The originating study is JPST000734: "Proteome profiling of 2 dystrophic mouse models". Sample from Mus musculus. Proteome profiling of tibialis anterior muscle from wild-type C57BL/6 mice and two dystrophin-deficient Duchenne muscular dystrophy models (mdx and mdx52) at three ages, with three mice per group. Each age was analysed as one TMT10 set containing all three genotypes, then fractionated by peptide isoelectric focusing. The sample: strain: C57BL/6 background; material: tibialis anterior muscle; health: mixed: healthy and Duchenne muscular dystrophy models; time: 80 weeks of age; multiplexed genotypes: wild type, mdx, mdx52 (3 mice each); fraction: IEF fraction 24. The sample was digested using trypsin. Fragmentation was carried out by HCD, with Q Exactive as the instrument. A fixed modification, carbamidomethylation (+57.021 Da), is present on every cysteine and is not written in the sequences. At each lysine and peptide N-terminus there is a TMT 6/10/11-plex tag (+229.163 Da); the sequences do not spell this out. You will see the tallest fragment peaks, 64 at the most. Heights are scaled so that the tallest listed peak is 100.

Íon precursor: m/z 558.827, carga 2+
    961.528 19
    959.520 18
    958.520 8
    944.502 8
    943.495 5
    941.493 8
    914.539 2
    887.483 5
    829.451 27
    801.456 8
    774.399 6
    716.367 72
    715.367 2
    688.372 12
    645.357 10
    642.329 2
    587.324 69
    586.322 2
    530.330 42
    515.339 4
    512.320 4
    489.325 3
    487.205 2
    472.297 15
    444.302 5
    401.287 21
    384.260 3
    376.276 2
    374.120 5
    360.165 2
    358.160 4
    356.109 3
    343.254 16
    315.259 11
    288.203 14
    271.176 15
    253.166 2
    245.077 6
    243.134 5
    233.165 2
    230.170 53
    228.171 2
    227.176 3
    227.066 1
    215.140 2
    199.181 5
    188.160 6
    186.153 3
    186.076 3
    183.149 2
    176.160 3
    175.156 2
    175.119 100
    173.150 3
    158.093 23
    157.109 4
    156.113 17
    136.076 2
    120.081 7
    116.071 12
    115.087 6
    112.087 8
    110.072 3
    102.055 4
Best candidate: LEDELLR
Probability correct: 0.98
PTMs: only the fixed ones; Matched intensity: 78%; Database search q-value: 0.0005; Neutral mass: 1115.639 Da; Stretches of unproven order: none
Annotation: 175.12 y(1), 716.37 b(4), 587.32 b(3), 230.17 whole tag, 530.33 y(4), 829.45 b(5), 158.09 y(1)-NH3, 401.29 y(3), 343.25 b(1), 472.30 b(2), 271.18 y(2)-NH3, 288.20 y(2), 688.37 a(4), 315.26 a(1), 645.36 y(5), 801.46 a(5), 112.09 imm(R-NH3), 774.40 y(6), 245.08 int. ED, 243.13 int. EL, 374.12 int. EDE, 444.30 a(2), 199.18 int. LL-CO, 102.06 imm(E), 358.16 int. DEL, 512.32 y(4)-H2O, 157.11 y(1)-H2O, 384.26 y(3)-NH3, 227.18 int. LL, 356.11 int. EDE-H2O, 487.21 int. EDEL, 215.14 int. EL-CO, 227.07 int. ED-H2O